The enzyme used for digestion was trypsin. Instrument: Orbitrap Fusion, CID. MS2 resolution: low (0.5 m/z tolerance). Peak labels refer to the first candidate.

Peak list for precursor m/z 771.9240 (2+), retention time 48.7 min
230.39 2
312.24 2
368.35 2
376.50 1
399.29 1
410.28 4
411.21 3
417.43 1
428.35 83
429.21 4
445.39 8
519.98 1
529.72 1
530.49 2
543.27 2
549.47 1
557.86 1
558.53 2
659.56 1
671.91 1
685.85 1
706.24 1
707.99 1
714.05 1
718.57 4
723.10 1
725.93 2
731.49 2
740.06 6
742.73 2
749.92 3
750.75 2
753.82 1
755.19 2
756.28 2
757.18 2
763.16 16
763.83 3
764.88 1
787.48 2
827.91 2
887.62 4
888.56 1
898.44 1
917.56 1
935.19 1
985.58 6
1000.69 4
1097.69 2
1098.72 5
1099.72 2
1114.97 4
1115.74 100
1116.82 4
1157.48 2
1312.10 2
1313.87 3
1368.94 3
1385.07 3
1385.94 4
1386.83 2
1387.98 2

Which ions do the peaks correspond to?
y4-H2O (410.28) | y4 (428.35) | y4 M+1 (429.21) | b2 (445.39) | precursor-H2O^2 (763.16) | b6 (887.62) | b6 M+1 (888.56) | y9 (985.58) | b7 (1000.69) | b8-H2O (1097.69) | b8 (1115.74) | b8 M+1 (1116.82) | b11 (1368.94)

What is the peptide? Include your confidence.
* (+229.16)-SQITNNIDPVGR | 0.99